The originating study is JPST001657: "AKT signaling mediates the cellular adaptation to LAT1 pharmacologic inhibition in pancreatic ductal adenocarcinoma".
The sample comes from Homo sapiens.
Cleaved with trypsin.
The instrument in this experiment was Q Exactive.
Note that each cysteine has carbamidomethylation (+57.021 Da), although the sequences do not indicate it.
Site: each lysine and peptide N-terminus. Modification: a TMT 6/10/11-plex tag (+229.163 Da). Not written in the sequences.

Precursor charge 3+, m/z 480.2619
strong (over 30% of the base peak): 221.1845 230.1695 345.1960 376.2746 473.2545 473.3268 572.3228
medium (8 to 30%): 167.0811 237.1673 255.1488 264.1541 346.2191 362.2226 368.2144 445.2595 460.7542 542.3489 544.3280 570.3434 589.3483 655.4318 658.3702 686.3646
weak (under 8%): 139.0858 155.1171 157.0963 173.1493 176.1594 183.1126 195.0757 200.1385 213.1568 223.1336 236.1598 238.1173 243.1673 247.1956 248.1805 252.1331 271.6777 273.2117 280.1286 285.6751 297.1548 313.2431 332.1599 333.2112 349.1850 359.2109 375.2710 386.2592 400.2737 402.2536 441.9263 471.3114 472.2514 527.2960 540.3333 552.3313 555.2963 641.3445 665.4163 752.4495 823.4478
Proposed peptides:
- DQVNLS(+79.97)PK (confident)
Mods: phosphorylation on S6
Bonds covered: 6 of 7
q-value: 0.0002
From protein: Shugoshin 1 (SGO1, Q5FBB7)
Location: 251-258
Measured neutral mass: 1437.764 Da
Ion assignments:
ion	m/z
whole tag	230.1695
y_2++	237.1673
y_3-H3PO4++	271.6777
b_1	345.1960
y_1	376.2746
a_2	445.2595
b_2	473.2545
y_2	473.3268
y_3-H3PO4	542.3489
a_3	544.3280
b_3-NH3	555.2963
b_3	572.3228
y_4-H3PO4	655.4318
a_4	658.3702
b_4	686.3646